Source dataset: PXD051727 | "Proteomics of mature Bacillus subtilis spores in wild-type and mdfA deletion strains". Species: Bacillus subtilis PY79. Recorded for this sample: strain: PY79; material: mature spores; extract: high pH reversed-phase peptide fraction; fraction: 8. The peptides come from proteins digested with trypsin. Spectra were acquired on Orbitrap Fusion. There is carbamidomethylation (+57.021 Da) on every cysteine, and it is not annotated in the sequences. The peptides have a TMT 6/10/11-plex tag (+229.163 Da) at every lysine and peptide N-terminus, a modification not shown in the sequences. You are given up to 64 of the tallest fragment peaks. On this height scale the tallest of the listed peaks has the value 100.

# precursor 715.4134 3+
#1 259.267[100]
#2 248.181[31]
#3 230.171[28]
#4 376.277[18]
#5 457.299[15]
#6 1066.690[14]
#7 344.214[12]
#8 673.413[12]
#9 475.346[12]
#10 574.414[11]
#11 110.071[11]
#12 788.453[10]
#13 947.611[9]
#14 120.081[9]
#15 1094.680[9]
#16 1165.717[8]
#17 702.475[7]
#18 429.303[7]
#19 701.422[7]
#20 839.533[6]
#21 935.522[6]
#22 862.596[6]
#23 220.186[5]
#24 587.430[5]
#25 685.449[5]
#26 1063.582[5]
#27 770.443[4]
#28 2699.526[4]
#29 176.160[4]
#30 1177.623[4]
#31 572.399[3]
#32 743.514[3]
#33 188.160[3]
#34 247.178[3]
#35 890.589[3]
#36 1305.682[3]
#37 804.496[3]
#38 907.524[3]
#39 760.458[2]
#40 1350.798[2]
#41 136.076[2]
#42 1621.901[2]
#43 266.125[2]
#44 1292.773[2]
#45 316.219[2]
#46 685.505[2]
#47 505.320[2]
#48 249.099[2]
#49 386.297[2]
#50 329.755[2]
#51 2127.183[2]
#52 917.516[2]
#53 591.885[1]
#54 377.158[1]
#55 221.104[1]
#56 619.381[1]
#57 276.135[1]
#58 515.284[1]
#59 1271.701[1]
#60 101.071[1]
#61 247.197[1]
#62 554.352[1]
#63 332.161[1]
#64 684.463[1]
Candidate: NLPFSFQNQHQVVK (good)
Elemental formula: C93[13C]8H156N24[15N]2O25
Calculated monoisotopic mass: 2143.1944 Da
Precursor error: +11.2 ppm
Explained intensity: 43%
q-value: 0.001
From protein: Putative cysteine ligase BshC (bshC, P55342)
Measured neutral mass: 2143.218 Da
Residues the ladder does not order: none
Peaks accounted for:
230.171,tag ion
376.277,y1
457.299,b2
344.214,b1
475.346,y2
574.414,y3
110.071,immonium H
788.453,b5
120.081,immonium F
702.475,y4
429.303,a2
701.422,b4
839.533,y5
935.522,b6
685.449,y4-NH3
1063.582,b7
770.443,b5-H2O
1177.623,b8
1305.682,b9
907.524,a6
760.458,a5
316.219,a1
917.516,b6-H2O
101.071,immonium Q
554.352,b3
332.161,PFS internal
684.463,y4-H2O